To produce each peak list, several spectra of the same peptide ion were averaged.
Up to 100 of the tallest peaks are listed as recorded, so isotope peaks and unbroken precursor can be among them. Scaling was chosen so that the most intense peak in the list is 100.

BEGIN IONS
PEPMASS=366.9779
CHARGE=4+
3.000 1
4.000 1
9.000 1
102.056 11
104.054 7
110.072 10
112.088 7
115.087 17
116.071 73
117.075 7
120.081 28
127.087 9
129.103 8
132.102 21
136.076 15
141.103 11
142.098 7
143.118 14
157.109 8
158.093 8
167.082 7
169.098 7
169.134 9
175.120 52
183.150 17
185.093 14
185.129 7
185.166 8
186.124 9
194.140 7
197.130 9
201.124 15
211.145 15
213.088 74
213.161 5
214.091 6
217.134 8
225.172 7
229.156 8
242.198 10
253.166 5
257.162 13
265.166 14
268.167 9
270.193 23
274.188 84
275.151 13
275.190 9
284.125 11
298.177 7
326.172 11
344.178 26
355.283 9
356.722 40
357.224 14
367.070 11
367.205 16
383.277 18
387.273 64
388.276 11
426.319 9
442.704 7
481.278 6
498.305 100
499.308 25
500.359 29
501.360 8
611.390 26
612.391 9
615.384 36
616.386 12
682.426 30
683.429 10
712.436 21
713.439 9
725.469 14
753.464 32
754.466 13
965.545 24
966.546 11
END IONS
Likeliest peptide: RLLDLAAPDIIVR, secure, 99%
PTMs: none
Elemental formula: C66H117N19O18
Calculated monoisotopic mass: 1463.8824 Da
Bond coverage: 11 of 12
Taxon: Escherichia coli
Residues whose order the peaks leave open: R1-L2
Fragment ions: {"498.305": "b4", "274.188": "y2", "213.088": "int. PD", "387.273": "y3", "175.120": "y1", "356.722": "y6^2", "615.384": "y5", "753.464": "b7", "682.426": "b6", "500.359": "y4", "611.390": "b5", "499.308": "b4 isotope", "965.545": "b9", "270.193": "b2", "712.436": "y6", "383.277": "b3", "357.224": "y6^2 isotope", "725.469": "a7", "185.093": "int. PD-28", "257.162": "y2-17", "754.466": "b7 isotope", "616.386": "y5 isotope", "284.125": "int. APD", "326.172": "int. PDI", "141.103": "int. AP-28", "388.276": "y3 isotope", "966.546": "b9 isotope", "683.429": "b6 isotope", "242.198": "a2", "275.190": "y2 isotope", "612.391": "b5 isotope", "127.087": "b2-17^2", "713.439": "y6 isotope", "355.283": "a3", "157.109": "y1-18", "158.093": "y1-17", "501.360": "y4 isotope", "185.166": "int. IV-28", "185.129": "int. LA", "194.140": "y3^2", "169.098": "int. AP", "112.088": "imm. R-17", "214.091": "int. PD isotope", "481.278": "b4-17", "253.166": "b2-17", "213.161": "int. IV"}

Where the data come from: This one is from Escherichia coli. The spectra were recorded with HCD fragmentation.